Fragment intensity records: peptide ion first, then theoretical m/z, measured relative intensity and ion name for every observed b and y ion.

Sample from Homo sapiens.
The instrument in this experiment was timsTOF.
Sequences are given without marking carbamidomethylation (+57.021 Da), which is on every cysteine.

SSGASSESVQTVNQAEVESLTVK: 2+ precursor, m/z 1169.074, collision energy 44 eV
606.237 / 50 "b7"
920.396 / 29 "b10"
1103.594 / 44 "y10"
1120.512 / 100 "b12"
1316.706 / 42 "y12"

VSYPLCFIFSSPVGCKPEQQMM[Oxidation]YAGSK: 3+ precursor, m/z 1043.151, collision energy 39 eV
263.137 / 19 "y5++"
350.171 / 61 "b3"
560.308 / 72 "b5"
643.281 / 35 "y11++"
707.329 / 75 "y12++"
720.339 / 60 "b6"
787.344 / 79 "y13++"
867.407 / 32 "b7"
913.915 / 61 "y16++"
931.401 / 28 "y8"
957.431 / 24 "y17++"
1000.947 / 29 "y18++"
1059.460 / 27 "y9"
1074.482 / 54 "y19++"
1127.559 / 22 "b9"
1131.024 / 37 "y20++"
1204.558 / 46 "y21++"
1214.591 / 39 "b10"
1284.573 / 100 "y22++"
1285.555 / 32 "y11"
1389.642 / 27 "y24++"

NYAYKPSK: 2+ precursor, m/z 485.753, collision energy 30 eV
278.114 / 64 "b2"
331.198 / 67 "y3"
349.151 / 43 "b3"
459.293 / 21 "y4"
512.214 / 42 "b4"
622.356 / 31 "y5"
640.309 / 18 "b5"
693.393 / 100 "y6"
737.362 / 22 "b6"
824.394 / 40 "b7"
856.456 / 45 "y7"

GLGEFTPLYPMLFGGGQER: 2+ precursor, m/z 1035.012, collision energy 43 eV
357.177 / 29 "b4"
489.242 / 36 "y4"
504.245 / 53 "b5"
546.263 / 52 "y5"
603.284 / 52 "y6"
605.293 / 34 "b6"
702.346 / 23 "b7"
750.353 / 21 "y7"
815.430 / 40 "b8"
863.437 / 38 "y8"
978.493 / 47 "b9"
1075.546 / 21 "b10"
1091.530 / 100 "y10"
1254.594 / 19 "y11"
1319.670 / 21 "b12"
1464.730 / 33 "y13"
1466.739 / 25 "b13"

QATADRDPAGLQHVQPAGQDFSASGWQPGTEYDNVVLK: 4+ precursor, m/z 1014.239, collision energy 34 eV
359.265 / 39 "y3"
572.377 / 30 "y5"
617.819 / 100 "y11++"
681.849 / 74 "y12++"
687.404 / 36 "y6"
774.888 / 61 "y13++"
794.895 / 56 "b15++"
850.467 / 38 "y7"
979.509 / 50 "y8"
1028.993 / 61 "b20++"
1056.997 / 55 "y19++"
1102.528 / 53 "b21++"
1137.579 / 55 "y10"
1146.044 / 57 "b22++"
1181.562 / 45 "b23++"
1225.078 / 51 "b24++"
1234.631 / 98 "y11"
1253.589 / 42 "b25++"
1346.629 / 34 "b26++"
1347.146 / 39 "y25++"
1362.690 / 24 "y12"
1410.658 / 41 "b27++"

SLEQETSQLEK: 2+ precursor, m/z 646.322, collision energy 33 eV
276.155 / 46 "y2"
330.166 / 34 "b3"
389.239 / 52 "y3"
458.225 / 33 "b4"
517.298 / 75 "y4"
587.267 / 52 "b5"
604.330 / 41 "y5"
688.315 / 34 "b6"
705.378 / 69 "y6"
775.347 / 22 "b7"
834.420 / 100 "y7"
903.405 / 30 "b8"
962.479 / 45 "y8"
1091.521 / 41 "y9"
1145.532 / 31 "b10"